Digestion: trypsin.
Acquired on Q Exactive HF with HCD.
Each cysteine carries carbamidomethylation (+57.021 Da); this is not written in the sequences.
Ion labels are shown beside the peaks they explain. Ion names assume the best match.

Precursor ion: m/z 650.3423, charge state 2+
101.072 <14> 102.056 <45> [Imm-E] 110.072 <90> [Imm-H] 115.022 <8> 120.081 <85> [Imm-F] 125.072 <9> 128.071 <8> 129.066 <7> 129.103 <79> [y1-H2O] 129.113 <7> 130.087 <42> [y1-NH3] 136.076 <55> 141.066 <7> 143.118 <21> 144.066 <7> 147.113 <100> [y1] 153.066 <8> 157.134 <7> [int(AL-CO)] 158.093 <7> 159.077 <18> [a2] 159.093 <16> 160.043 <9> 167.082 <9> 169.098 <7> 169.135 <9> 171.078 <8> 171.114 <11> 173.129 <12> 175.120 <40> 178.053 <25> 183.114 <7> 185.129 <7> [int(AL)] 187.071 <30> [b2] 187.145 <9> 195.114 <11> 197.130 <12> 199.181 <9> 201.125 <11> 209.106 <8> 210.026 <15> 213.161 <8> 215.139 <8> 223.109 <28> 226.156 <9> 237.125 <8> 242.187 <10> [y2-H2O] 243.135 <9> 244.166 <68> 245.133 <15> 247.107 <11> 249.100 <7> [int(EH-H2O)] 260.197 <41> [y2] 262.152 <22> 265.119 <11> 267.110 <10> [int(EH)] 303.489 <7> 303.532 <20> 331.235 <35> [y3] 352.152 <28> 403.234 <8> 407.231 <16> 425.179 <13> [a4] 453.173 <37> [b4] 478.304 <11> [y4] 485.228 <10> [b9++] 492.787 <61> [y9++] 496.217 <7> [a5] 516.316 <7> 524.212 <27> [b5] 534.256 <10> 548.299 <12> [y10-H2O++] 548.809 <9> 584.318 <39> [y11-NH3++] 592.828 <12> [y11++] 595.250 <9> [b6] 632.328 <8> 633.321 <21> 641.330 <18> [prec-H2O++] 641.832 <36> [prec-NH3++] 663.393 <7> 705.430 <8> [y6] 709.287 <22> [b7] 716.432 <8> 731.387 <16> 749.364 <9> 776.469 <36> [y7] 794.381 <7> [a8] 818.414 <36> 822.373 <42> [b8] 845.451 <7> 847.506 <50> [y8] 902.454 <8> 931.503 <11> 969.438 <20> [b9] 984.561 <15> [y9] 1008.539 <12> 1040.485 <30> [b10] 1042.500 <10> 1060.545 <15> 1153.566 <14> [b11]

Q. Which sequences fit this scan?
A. DAEHAANLFALK
Estimated confidence: 99%

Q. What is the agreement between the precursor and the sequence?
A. Theoretical m/z = 650.3382, thus error = +6.3 ppm.

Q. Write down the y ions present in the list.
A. y1, y2, y3, y4, y6, y7, y8, y9 and y11.